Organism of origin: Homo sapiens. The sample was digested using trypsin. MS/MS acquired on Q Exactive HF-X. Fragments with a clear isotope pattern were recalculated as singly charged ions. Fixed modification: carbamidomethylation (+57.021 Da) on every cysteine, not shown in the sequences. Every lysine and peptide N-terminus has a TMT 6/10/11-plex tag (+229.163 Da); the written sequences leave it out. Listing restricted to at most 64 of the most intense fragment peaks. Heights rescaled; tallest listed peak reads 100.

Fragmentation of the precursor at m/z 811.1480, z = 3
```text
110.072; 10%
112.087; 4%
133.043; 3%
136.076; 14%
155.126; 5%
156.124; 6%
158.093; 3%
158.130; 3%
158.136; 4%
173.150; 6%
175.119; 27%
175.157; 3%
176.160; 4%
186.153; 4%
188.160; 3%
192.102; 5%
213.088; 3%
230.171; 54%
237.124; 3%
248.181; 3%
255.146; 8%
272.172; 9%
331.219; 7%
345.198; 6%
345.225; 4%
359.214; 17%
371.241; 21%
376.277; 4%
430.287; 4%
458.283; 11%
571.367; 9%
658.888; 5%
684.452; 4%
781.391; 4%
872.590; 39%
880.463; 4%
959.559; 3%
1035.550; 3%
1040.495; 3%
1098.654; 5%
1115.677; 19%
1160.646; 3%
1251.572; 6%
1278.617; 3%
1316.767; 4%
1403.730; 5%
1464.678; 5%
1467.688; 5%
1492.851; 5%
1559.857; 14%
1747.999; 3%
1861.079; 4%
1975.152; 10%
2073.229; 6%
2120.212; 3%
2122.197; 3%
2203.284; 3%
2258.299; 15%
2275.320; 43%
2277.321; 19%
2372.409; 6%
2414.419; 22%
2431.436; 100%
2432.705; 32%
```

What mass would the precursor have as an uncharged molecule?
Mass (neutral) 2430.422 Da, computed as (m/z − 1.00728) × 3.

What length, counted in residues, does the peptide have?
The peptide has 15 residues.

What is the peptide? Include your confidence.
* EVILCKDQDGKIGLR | 99%

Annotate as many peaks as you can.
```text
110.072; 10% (?)
112.087; 4% (imm. R-17)
133.043; 3% (imm. C(cam))
136.076; 14% (?)
155.126; 5% (?)
156.124; 6% (?)
158.093; 3% (y(1)-17)
158.130; 3% (?)
158.136; 4% (?)
173.150; 6% (?)
175.119; 27% (y(1))
175.157; 3% (?)
176.160; 4% (?)
186.153; 4% (?)
188.160; 3% (?)
192.102; 5% (?)
213.088; 3% (?)
230.171; 54% (cleaved tag)
237.124; 3% (?)
248.181; 3% (?)
255.146; 8% (?)
272.172; 9% (?)
331.219; 7% (a(1))
345.198; 6% (?)
345.225; 4% (y(3))
359.214; 17% (b(1))
371.241; 21% (?)
376.277; 4% (?)
430.287; 4% (a(2))
458.283; 11% (b(2))
571.367; 9% (b(3))
658.888; 5% (b(7)^2)
684.452; 4% (b(4))
781.391; 4% (?)
872.590; 39% (y(6))
880.463; 4% (?)
959.559; 3% (?)
1035.550; 3% (?)
1040.495; 3% (?)
1098.654; 5% (y(8)-17)
1115.677; 19% (y(8))
1160.646; 3% (?)
1251.572; 6% (?)
1278.617; 3% (?)
1316.767; 4% (b(7))
1403.730; 5% (?)
1464.678; 5% (?)
1467.688; 5% (?)
1492.851; 5% (?)
1559.857; 14% (b(9))
1747.999; 3% (y(11))
1861.079; 4% (y(12))
1975.152; 10% (?)
2073.229; 6% (y(14))
2120.212; 3% (?)
2122.197; 3% (?)
2203.284; 3% (?)
2258.299; 15% (?)
2275.320; 43% (?)
2277.321; 19% (?)
2372.409; 6% (?)
2414.419; 22% (?)
2431.436; 100% (parent)
2432.705; 32% (?)
```

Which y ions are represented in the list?
y1, y3, y6, y8, y11, y12 and y14.

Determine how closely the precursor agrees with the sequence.
Since the calculated m/z is 811.1485, the error works out to -0.6 ppm.